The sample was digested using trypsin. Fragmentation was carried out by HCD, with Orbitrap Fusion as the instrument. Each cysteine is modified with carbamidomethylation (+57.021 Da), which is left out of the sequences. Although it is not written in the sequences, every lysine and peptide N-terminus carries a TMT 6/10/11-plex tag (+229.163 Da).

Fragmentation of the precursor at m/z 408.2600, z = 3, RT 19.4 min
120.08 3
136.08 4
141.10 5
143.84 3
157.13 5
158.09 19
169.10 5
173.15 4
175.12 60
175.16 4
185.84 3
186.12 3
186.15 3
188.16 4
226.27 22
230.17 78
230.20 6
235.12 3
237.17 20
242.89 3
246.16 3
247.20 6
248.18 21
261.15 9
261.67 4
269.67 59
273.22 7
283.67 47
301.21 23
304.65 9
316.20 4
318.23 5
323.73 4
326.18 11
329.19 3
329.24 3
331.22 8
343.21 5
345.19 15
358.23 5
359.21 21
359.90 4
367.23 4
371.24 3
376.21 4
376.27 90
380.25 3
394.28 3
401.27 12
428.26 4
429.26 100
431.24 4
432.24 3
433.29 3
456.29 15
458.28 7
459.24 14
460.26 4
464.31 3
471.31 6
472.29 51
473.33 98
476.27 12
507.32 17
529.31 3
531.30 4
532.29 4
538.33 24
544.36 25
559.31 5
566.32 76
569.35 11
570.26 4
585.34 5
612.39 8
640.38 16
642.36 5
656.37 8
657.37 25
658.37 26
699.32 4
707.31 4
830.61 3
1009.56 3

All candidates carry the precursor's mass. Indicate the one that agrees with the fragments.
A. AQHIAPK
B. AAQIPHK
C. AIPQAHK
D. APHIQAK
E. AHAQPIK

Final answer: A, AQHIAPK.

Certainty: high
Peak assignments: 429.26 b2 | 473.33 y2 | 376.27 y1 | 230.17 whole tag | 566.32 b3 | 283.67 b3(2+) | 544.36 y3 | 538.33 a3 | 301.21 b1 | 237.17 y2(2+) | 401.27 a2 | 273.22 a1 | 141.10 internal AP-CO | 169.10 internal AP